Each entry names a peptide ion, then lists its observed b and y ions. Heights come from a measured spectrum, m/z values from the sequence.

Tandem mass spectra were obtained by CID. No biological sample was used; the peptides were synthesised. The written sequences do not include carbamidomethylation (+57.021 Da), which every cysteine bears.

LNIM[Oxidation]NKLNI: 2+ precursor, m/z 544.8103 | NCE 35
228.134=0.20 "b_2"
244.166=0.03 "y_4^2"
246.145=0.18 "y_2"
301.187=0.01 "y_5^2"
341.218=0.10 "b_3"
359.229=0.03 "y_3"
365.699=0.01 "b_6^2"
422.241=0.02 "b_7^2"
431.247=0.33 "y_7^2"
479.263=1.00 "b_8^2"
487.324=0.35 "y_4"
488.254=0.52 "b_4"
488.268=0.52 "y_8^2"
601.367=0.13 "y_5"
602.297=0.11 "b_5"
730.392=0.08 "b_6"
748.402=0.20 "y_6"
843.476=0.40 "b_7"
861.486=0.28 "y_7"
957.519=0.08 "b_8"
975.529=0.03 "y_8"

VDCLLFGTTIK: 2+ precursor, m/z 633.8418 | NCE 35
215.103=0.03 "b_2"
260.160=0.02 "y_5^2"
260.197=0.02 "y_2"
333.695=0.01 "y_6^2"
361.245=0.10 "y_3"
375.133=0.20 "b_3"
390.237=0.01 "y_7^2"
462.292=0.18 "y_4"
488.217=0.14 "b_4"
519.314=0.64 "y_5"
526.794=0.56 "y_9^2"
584.308=0.07 "y_10^2"
601.301=0.53 "b_5"
666.382=1.00 "y_6"
748.370=0.40 "b_6"
779.466=0.61 "y_7"
805.391=0.12 "b_7"
892.550=0.31 "y_8"
906.439=0.07 "b_8"
1007.487=0.01 "b_9"
1052.581=0.17 "y_9"
1120.571=0.03 "b_10"
1167.608=0.04 "y_10"

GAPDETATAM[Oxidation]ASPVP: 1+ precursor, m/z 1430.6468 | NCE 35
399.224=0.01 "y_4"
571.236=0.01 "b_6"
617.296=0.02 "y_6"
642.273=0.01 "b_7"
688.333=0.02 "y_7"
743.321=0.02 "b_8"
789.381=0.02 "y_8"
814.358=0.04 "b_9"
860.418=0.01 "y_9"
961.393=0.06 "b_10"
961.466=0.06 "y_10"
1032.430=0.13 "b_11"
1090.509=0.03 "y_11"
1119.462=0.32 "b_12"
1205.535=0.01 "y_12"
1216.515=0.03 "b_13"
1302.588=0.16 "y_13"
1315.583=1.00 "b_14"

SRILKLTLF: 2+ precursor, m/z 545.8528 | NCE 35
166.086=0.15 "y_1"
244.140=0.03 "b_2"
279.170=0.14 "y_2"
311.202=0.03 "y_5^2"
356.247=0.08 "b_6^2"
357.224=0.05 "b_3"
380.218=0.12 "y_3"
406.771=0.31 "b_7^2"
424.286=0.03 "y_7^2"
463.313=1.00 "b_8^2"
470.309=0.34 "b_4"
493.302=0.07 "y_4"
502.337=0.07 "y_8^2"
598.404=0.16 "b_5"
621.397=0.05 "y_5"
711.488=0.22 "b_6"
734.481=0.05 "y_6"
812.535=0.17 "b_7"
847.565=0.02 "y_7"
925.619=0.23 "b_8"
1003.666=0.01 "y_8"

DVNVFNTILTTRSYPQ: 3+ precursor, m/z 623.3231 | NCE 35
215.103=0.09 "b_2"
244.129=0.50 "y_2"
329.146=0.10 "b_3"
376.190=0.07 "y_6^2"
407.193=0.13 "y_3"
426.714=0.05 "y_7^2"
428.214=0.13 "b_4"
483.256=0.20 "y_8^2"
494.225=0.09 "y_4"
539.798=0.09 "y_9^2"
575.282=0.51 "b_5"
590.322=0.28 "y_10^2"
647.344=0.07 "y_11^2"
650.326=0.09 "y_5"
687.872=0.16 "b_12^2"
689.325=0.07 "b_6"
720.878=0.44 "y_12^2"
731.388=0.35 "b_13^2"
751.373=0.11 "y_6"
770.412=0.11 "y_13^2"
790.373=0.16 "b_7"
812.920=1.00 "b_14^2"
827.433=0.25 "y_14^2"
852.421=0.21 "y_7"
903.457=0.06 "b_8"
965.505=0.11 "y_8"
1016.541=0.04 "b_9"
1078.589=0.01 "y_9"
1117.589=0.04 "b_10"
1218.636=0.01 "b_11"
1374.738=0.01 "b_12"
1461.770=0.01 "b_13"

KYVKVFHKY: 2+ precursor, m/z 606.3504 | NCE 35
182.081=0.02 "y_1"
260.168=0.01 "b_4^2"
292.166=0.03 "b_2"
310.176=0.11 "y_2"
383.237=0.01 "b_6^2"
391.234=0.06 "b_3"
411.237=0.03 "y_6^2"
447.235=0.06 "y_3"
451.766=0.13 "b_7^2"
460.771=0.03 "y_7^2"
515.813=1.00 "b_8^2"
519.329=0.06 "b_4"
542.303=0.18 "y_8^2"
594.303=0.08 "y_4"
618.397=0.02 "b_5"
693.372=0.08 "y_5"
765.466=0.03 "b_6"
821.467=0.05 "y_6"
902.525=0.31 "b_7"
920.535=0.15 "y_7"
1030.620=0.03 "b_8"
1083.599=0.12 "y_8"

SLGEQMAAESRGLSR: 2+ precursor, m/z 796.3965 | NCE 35
258.145=0.06 "b_3"
262.151=0.05 "y_2"
375.235=0.03 "y_3"
387.187=0.06 "b_4"
402.720=0.01 "y_7^2"
432.257=0.22 "y_4"
438.238=0.02 "y_8^2"
473.757=0.07 "y_9^2"
515.246=0.06 "b_5"
539.277=0.04 "y_10^2"
588.358=0.04 "y_5"
603.306=0.51 "y_11^2"
609.283=0.02 "b_12^2"
665.825=0.06 "b_13^2"
667.828=0.09 "y_12^2"
675.390=1.00 "y_6"
696.338=0.20 "y_13^2"
709.341=0.04 "b_14^2"
717.324=0.09 "b_7"
804.432=0.01 "y_7"
875.469=0.07 "y_8"
917.403=0.08 "b_9"
946.506=0.08 "y_9"
1004.435=0.02 "b_10"
1077.547=0.04 "y_10"
1160.536=0.13 "b_11"
1205.606=0.01 "y_11"
1217.558=0.04 "b_12"
1330.642=0.08 "b_13"
1334.648=0.01 "y_12"
1391.670=0.01 "y_13"
1417.674=0.25 "b_14"

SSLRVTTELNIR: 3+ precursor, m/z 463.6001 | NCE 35
175.071=0.25 "b_2"
175.119=0.25 "y_1"
201.627=0.01 "y_3^2"
222.632=0.01 "b_4^2"
258.169=0.19 "y_4^2"
272.166=0.02 "b_5^2"
288.155=0.18 "b_3"
288.203=0.18 "y_2"
322.690=0.37 "y_5^2"
373.214=0.53 "y_6^2"
402.246=0.89 "y_3"
423.738=0.12 "y_7^2"
437.735=0.81 "b_8^2"
444.257=0.09 "b_4"
473.272=0.03 "y_8^2"
494.277=0.47 "b_9^2"
515.330=0.96 "y_4"
543.325=0.12 "b_5"
551.299=0.45 "b_10^2"
551.322=0.45 "y_9^2"
607.841=1.00 "b_11^2"
607.864=1.00 "y_10^2"
644.373=0.75 "y_5"
651.380=0.17 "y_11^2"
745.420=0.45 "y_6"
846.468=0.02 "y_7"
874.463=0.19 "b_8"
987.547=0.01 "b_9"
1101.590=0.01 "b_10"
1101.637=0.01 "y_9"

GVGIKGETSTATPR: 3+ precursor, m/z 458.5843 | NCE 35
157.097=0.10 "b_2"
175.119=0.04 "y_1"
187.113=0.03 "y_3^2"
214.119=0.02 "b_3"
222.632=0.01 "y_4^2"
228.152=0.01 "b_5^2"
256.663=0.02 "b_6^2"
272.172=0.08 "y_2"
273.156=0.26 "y_5^2"
316.672=0.10 "y_6^2"
321.184=0.01 "b_7^2"
327.203=0.08 "b_4"
367.196=0.04 "y_7^2"
371.708=0.07 "b_8^2"
373.219=0.56 "y_3"
415.224=0.32 "b_9^2"
431.717=0.12 "y_8^2"
444.257=0.61 "y_4"
455.298=0.01 "b_5"
460.228=0.01 "y_9^2"
501.267=0.67 "b_11^2"
512.319=0.01 "b_6"
524.275=0.06 "y_10^2"
545.304=0.27 "y_5"
551.791=0.08 "b_12^2"
580.817=0.04 "y_11^2"
600.317=0.55 "b_13^2"
609.328=1.00 "y_12^2"
632.336=0.05 "y_6"
641.362=0.06 "b_7"
733.384=0.02 "y_7"
742.409=0.14 "b_8"
829.441=0.17 "b_9"
862.427=0.01 "y_8"
919.448=0.01 "y_9"
930.489=0.02 "b_10"
1001.526=0.01 "b_11"

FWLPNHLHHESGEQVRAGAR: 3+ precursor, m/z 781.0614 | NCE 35
246.156=0.02 "y_2"
303.178=0.02 "y_3"
315.196=0.04 "y_6^2"
334.155=0.52 "b_2"
374.215=0.18 "y_4"
379.225=0.09 "y_7^2"
398.200=0.02 "b_6^2"
443.746=0.04 "y_8^2"
447.239=0.15 "b_3"
472.257=0.07 "y_9^2"
515.773=0.20 "y_10^2"
523.272=0.07 "b_8^2"
530.316=0.06 "y_5"
544.292=0.01 "b_4"
580.294=0.17 "y_11^2"
629.384=0.08 "y_6"
648.824=0.21 "y_12^2"
656.323=0.07 "b_10^2"
658.335=0.17 "b_5"
699.839=0.08 "b_11^2"
717.353=1.00 "y_13^2"
728.349=0.15 "b_12^2"
757.443=0.13 "y_7"
792.871=0.01 "b_13^2"
795.394=0.06 "b_6"
886.485=0.02 "y_8"
906.434=0.07 "b_15^2"
908.478=0.15 "b_7"
943.507=0.02 "y_9"
984.485=0.05 "b_16^2"
1020.003=0.04 "b_17^2"
1030.539=0.04 "y_10"
1045.537=0.24 "b_8"
1048.514=0.04 "b_18^2"
1159.581=0.05 "y_11"
1182.596=0.05 "b_9"
1311.638=0.06 "b_10"
1398.670=0.01 "b_11"
1433.699=0.01 "y_13"
1584.734=0.02 "b_13"
1811.861=0.01 "b_15"

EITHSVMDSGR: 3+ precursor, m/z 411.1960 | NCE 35
160.090=0.01 "y_3^2"
175.119=0.01 "y_1"
217.603=0.11 "y_4^2"
232.140=0.09 "y_2"
241.124=0.01 "b_4^2"
243.134=0.01 "b_2"
283.124=0.65 "y_5^2"
319.172=0.22 "y_3"
332.658=0.01 "y_6^2"
334.174=0.03 "b_6^2"
344.182=0.01 "b_3"
399.694=0.71 "b_7^2"
434.199=0.97 "y_4"
444.703=0.03 "y_8^2"
481.241=0.01 "b_4"
495.227=0.13 "y_9^2"
500.724=0.01 "b_9^2"
529.235=0.01 "b_10^2"
565.240=1.00 "y_5"
568.273=0.01 "b_5"
664.308=0.01 "y_6"
667.341=0.01 "b_6"
751.340=0.01 "y_7"
798.381=0.01 "b_7"
913.408=0.01 "b_8"